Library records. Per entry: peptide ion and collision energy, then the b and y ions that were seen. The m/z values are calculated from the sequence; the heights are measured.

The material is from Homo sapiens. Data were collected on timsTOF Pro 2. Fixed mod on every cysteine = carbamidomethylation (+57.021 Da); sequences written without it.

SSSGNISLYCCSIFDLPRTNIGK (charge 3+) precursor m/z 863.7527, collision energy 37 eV
393.235: 292 (y7++)
433.168: 119 (b5)
449.777: 330 (y8++)
507.291: 263 (y9++)
532.309: 252 (y5)
546.252: 240 (b6)
633.284: 348 (b7)
637.367: 252 (y11++)
746.368: 298 (b8)
760.898: 301 (y13++)
785.463: 139 (y7)
840.913: 243 (y14++)
898.547: 237 (y8)
909.431: 266 (b9)
922.445: 301 (y15++)
978.987: 333 (y16++)
1013.574: 272 (y9)
1022.503: 999 (y17++)
1029.475: 295 (b18++)
1079.045: 275 (y18++)
1136.067: 211 (y19++)
1160.642: 197 (y10)
1164.577: 258 (y20++)
1208.093: 191 (y21++)
1229.493: 252 (b11)
1520.789: 64 (y13)

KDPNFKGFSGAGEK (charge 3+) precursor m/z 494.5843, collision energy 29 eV
455.225: 737 (b4)
548.267: 932 (y6)
571.285: 572 (y11++)
602.293: 288 (b5)
619.812: 999 (y12++)
668.320: 474 (b13++)
677.325: 613 (y13++)
752.357: 540 (y8)
880.452: 690 (y9)
1027.521: 263 (y10)

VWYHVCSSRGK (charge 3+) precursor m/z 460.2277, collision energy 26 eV
286.155: 189 (b2)
447.267: 174 (y4)
465.732: 999 (y8++)
534.299: 211 (y5)
547.264: 287 (y9++)
586.277: 135 (b4)
640.304: 651 (y10++)
694.330: 179 (y6)
793.398: 553 (y7)
930.457: 98 (y8)

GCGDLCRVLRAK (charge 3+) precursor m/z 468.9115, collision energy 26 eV
218.059: 13 (b2)
371.756: 83 (y6++)
374.251: 39 (y3)
390.108: 5 (b4)
451.771: 76 (y7++)
487.335: 29 (y4)
508.313: 210 (y8++)
565.827: 141 (y9++)
586.404: 20 (y5)
594.338: 999 (y10++)
674.353: 61 (y11++)
902.535: 11 (y7)

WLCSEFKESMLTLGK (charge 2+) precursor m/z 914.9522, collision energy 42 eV
418.266: 838 (y4)
460.201: 868 (b3)
531.350: 730 (y5)
547.233: 738 (b4)
749.423: 692 (y7)
823.344: 999 (b6)
878.465: 423 (y8)
951.439: 661 (b7)
1369.703: 392 (y12)
1411.638: 415 (b11)
1529.734: 246 (y13)
1625.770: 546 (b13)

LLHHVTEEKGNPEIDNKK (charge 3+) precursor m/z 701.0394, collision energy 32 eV
364.234: 765 (b3)
501.293: 402 (b4)
507.764: 516 (y9++)
544.298: 966 (b9++)
571.812: 608 (y10++)
600.362: 250 (b5)
617.362: 364 (y5)
629.831: 999 (b11++)
700.854: 423 (y12++)
701.409: 353 (b6)
800.912: 690 (y14++)
843.457: 543 (y7)
856.934: 668 (b15++)
869.442: 977 (y15++)
913.955: 646 (b16++)
937.971: 423 (y16++)
957.500: 103 (y8)
959.495: 380 (b8)
978.003: 500 (b17++)
1014.521: 342 (y9)

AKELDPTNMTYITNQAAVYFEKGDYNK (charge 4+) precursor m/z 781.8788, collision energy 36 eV
378.200: 325 (b7++)
424.219: 159 (y3)
435.222: 432 (b8++)
442.266: 309 (b4)
500.740: 380 (y8++)
500.742: 710 (b9++)
539.246: 281 (y4)
551.266: 999 (b10++)
557.293: 242 (b5)
582.272: 424 (y9++)
596.267: 507 (y5)
631.806: 373 (y10++)
632.798: 503 (b11++)
654.346: 329 (b6)
667.325: 531 (y11++)
689.340: 389 (b12++)
702.843: 412 (y12++)
724.362: 385 (y6)
739.863: 345 (b13++)
755.393: 293 (b7)
766.873: 396 (y13++)
823.894: 900 (y14++)
853.405: 285 (y7)
860.914: 527 (b15++)
869.436: 369 (b8)
874.418: 337 (y15++)
896.433: 210 (b16++)
930.960: 829 (y16++)
931.951: 424 (b17++)
981.485: 214 (b18++)
1000.473: 274 (y8)
1000.477: 309 (b9)
1012.492: 380 (y17++)
1063.016: 464 (y18++)
1063.017: 404 (b19++)
1101.525: 591 (b10)
1128.536: 40 (y19++)
1163.537: 543 (y9)
1236.081: 468 (y21++)
1262.605: 380 (y10)
1264.588: 222 (b11)
1333.642: 143 (y11)
1377.672: 139 (b12)
1404.679: 131 (y12)

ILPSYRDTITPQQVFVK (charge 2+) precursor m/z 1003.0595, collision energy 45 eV
393.250: 476 (y3)
845.488: 999 (y7)
1059.583: 187 (b9)
1160.631: 486 (b10)
1431.795: 625 (y12)

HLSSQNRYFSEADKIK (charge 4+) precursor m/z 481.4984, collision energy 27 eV
251.150: 257 (b2)
252.163: 173 (y4++)
260.197: 126 (y2)
277.140: 63 (b5++)
287.682: 117 (y5++)
338.182: 108 (b3)
388.292: 271 (y3)
395.719: 136 (y7++)
412.212: 677 (b7++)
425.214: 112 (b4)
493.744: 999 (b8++)
503.319: 475 (y4)
553.273: 384 (b5)
567.278: 347 (b9++)
574.356: 483 (y5)
610.794: 237 (b10++)
628.835: 141 (y10++)
667.316: 107 (b6)
675.315: 394 (b11++)
685.857: 52 (y11++)
703.398: 216 (y6)
710.834: 84 (b12++)
749.886: 233 (y12++)
768.347: 196 (b13++)
790.430: 225 (y7)
793.402: 113 (y13++)
823.417: 62 (b7)
832.395: 99 (b14++)
836.918: 143 (y14++)
937.499: 55 (y8)
986.480: 142 (b8)
1133.549: 24 (b9)
1220.581: 93 (b10)
1370.706: 11 (y11)

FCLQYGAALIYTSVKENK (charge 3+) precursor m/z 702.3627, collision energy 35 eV
308.106: 340 (b2)
390.198: 228 (y3)
403.224: 656 (y7++)
421.190: 486 (b3)
484.756: 302 (y8++)
518.293: 265 (y4)
549.249: 194 (b4)
597.840: 428 (y10++)
617.362: 367 (y5)
633.359: 374 (y11++)
668.877: 316 (y12++)
697.388: 486 (y13++)
704.394: 445 (y6)
712.312: 200 (b5)
778.920: 245 (y14++)
805.441: 323 (y7)
840.371: 235 (b7)
842.949: 646 (y15++)
899.491: 245 (y16++)
911.408: 476 (b8)
968.505: 999 (y8)
979.506: 194 (y17++)
1024.492: 34 (b9)
1081.589: 272 (y9)
1137.576: 275 (b10)
1265.710: 207 (y11)
1556.832: 82 (y14)

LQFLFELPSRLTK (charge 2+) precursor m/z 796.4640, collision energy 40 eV
242.150: 995 (b2)
361.245: 539 (y3)
389.218: 958 (b3)
502.302: 431 (b4)
604.378: 261 (y5)
649.371: 199 (b5)
701.430: 999 (y6)
778.413: 286 (b6)
814.515: 730 (y7)
891.497: 456 (b7)
943.557: 299 (y8)
1090.625: 709 (y9)
1203.710: 328 (y10)
1344.767: 352 (b11)
1350.778: 170 (y11)

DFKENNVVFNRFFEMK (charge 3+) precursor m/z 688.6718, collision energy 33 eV
278.153: 495 (y2)
374.667: 400 (b6++)
424.201: 450 (b7++)
486.242: 230 (y7++)
520.240: 428 (b4)
559.776: 585 (y8++)
609.310: 428 (y9++)
715.866: 382 (y11++)
748.326: 301 (b6)
772.888: 414 (y12++)
829.410: 671 (b13++)
837.409: 999 (y13++)
847.394: 81 (b7)
893.931: 364 (b14++)
901.456: 387 (y14++)
946.463: 166 (b8)
971.477: 351 (y7)
1118.545: 329 (y8)
1217.614: 239 (y9)

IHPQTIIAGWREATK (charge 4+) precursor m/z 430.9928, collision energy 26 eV
248.160: 744 (y2)
459.743: 999 (y8++)
476.262: 829 (b4)
847.442: 481 (y7)
918.479: 462 (y8)

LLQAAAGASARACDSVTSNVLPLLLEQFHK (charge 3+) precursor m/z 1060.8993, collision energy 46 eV
541.309: 581 (b12++)
559.299: 619 (y4)
568.345: 805 (b6)
619.369: 945 (y10++)
625.367: 480 (b7)
688.341: 829 (y5)
696.404: 519 (b8)
783.436: 604 (b9)
801.425: 558 (y6)
913.015: 767 (y16++)
914.509: 333 (y7)
922.950: 542 (b19++)
972.484: 697 (b20++)
1010.574: 372 (b11)
1027.594: 217 (y8)
1029.026: 983 (b21++)
1124.646: 681 (y9)
1237.730: 201 (y10)
1278.666: 759 (y23++)
1307.176: 999 (y24++)
1477.761: 434 (y28++)